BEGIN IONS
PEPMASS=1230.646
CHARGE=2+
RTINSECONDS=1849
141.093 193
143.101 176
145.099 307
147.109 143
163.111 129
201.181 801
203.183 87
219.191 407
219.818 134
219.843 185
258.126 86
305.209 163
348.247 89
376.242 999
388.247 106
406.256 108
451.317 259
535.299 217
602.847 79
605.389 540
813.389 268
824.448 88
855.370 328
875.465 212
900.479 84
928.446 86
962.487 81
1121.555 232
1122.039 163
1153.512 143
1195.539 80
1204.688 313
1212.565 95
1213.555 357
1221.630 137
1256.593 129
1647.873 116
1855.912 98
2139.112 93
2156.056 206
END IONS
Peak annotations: y1 +K[+304.2054] at 451.317, y3 +PG at 605.389, y8 at 1204.688, y8^2 at 602.847, y12 at 1647.873, y12^2 at 824.448, b1 +[+304.2054]-T at 406.256, b2 +E at 535.299, b4 +YD at 813.389, b8 at 1256.593, b13^2 at 928.446, p-H2O^2 at 1221.630, tag ion at 305.209
Proposed peptide: [+304.2054]-TEYDNTIDRESLNPGK[+304.2054]
Chance of being right: 90%
Mods: an iTRAQ 8-plex tag on the N-terminus and an iTRAQ 8-plex tag on K16 | Formula: C91[13C]14H170N28[15N]2O37 | Monoisotopic mass: 2459.2754 Da | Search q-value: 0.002 | Source protein: Phosphotransferase (C7M84_004517, A0A423TKA2) | Location: 258-273 | Taxon: Penaeus vannamei | Residues the ladder does not order: Y3-D4, N5-D8, R9-N13, P14-G15

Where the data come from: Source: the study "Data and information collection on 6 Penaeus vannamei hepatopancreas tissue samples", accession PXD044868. Material from Penaeus vannamei was analysed. Sample details: material: hepatopancreas; treatment: white spot syndrome virus infection; time: 12 h post infection. The protein sample was treated with trypsin for digestion. Tandem mass spectra were obtained on Q Exactive HF.